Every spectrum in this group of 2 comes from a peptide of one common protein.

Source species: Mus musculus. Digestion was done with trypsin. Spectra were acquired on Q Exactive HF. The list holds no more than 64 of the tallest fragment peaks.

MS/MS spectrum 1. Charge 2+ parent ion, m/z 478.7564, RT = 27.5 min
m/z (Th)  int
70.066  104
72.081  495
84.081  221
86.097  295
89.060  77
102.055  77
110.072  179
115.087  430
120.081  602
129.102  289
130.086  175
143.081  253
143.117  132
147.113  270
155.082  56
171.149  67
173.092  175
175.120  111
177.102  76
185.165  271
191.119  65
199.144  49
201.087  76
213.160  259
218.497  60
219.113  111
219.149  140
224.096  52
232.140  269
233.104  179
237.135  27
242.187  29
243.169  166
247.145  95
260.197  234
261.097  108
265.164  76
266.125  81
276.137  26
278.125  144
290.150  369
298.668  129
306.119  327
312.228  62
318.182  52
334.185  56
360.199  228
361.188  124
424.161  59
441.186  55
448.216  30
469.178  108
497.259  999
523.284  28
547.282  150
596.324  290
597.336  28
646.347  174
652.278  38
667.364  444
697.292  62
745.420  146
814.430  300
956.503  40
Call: [+43.0058]-VFAVHQGR
Estimated probability: 0.85
Alternatives: none of these, probability 0.15
Ion assignments: 497.259 -> y4; 120.081 -> Imm-F; 72.081 -> Imm-V; 667.364 -> y6; 115.087 -> a1; 290.150 -> b2; 814.430 -> y7; 596.324 -> y5; 232.140 -> y2; 143.081 -> b1; 360.199 -> y3; 110.072 -> Imm-H; 298.668 -> y5++; 361.188 -> b3; 175.120 -> y1; 219.113 -> internal FA; 266.125 -> internal HQ; 191.119 -> internal FA-CO; 334.185 -> y6++; 318.182 -> internal FAV; 956.503 -> precursor; 237.135 -> internal VH

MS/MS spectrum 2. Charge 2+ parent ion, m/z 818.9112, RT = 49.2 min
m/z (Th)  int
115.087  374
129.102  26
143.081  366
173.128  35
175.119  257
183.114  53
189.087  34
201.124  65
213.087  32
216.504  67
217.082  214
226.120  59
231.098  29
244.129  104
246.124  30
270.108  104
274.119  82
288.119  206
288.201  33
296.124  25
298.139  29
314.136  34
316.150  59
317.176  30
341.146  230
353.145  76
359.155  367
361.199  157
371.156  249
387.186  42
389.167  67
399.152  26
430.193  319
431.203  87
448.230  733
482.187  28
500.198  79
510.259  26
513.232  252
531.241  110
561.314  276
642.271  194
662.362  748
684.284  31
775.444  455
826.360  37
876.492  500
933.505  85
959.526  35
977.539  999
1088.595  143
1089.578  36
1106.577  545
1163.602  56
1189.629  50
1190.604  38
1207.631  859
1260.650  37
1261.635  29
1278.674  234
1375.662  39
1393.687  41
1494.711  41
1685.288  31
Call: [+43.0058]-VTDATETTITISWR
Estimated probability: 0.90
Ion assignments: 977.539 -> y8; 1207.631 -> y10; 662.362 -> y5; 448.230 -> y3; 1106.577 -> y9; 876.492 -> y7; 775.444 -> y6; 115.087 -> a1; 359.155 -> b3; 143.081 -> b1; 430.193 -> b4; 561.314 -> y4; 175.119 -> y1; 513.232 -> b5-H2O; 1278.674 -> y11; 341.146 -> b3-H2O; 217.082 -> internal TD; 288.119 -> internal TDA; 642.271 -> b6-H2O; 361.199 -> y2; 531.241 -> b5; 244.129 -> b2; 270.108 -> internal TDA-H2O; 431.203 -> y3-NH3; 274.119 -> internal SW; 389.167 -> internal TDAT; 201.124 -> internal IS; 226.120 -> b2-H2O; 183.114 -> internal IS-H2O; 1189.629 -> y10-H2O; 1393.687 -> y12; 1190.604 -> y10-NH3; 1260.650 -> y11-H2O; 959.526 -> y8-H2O; 173.128 -> internal IS-CO; 189.087 -> internal TD-CO; 213.087 -> internal TE-H2O; 246.124 -> internal SW-CO; 231.098 -> internal TE; 1261.635 -> y11-NH3

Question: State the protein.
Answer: Fibronectin (Fn1, P11276).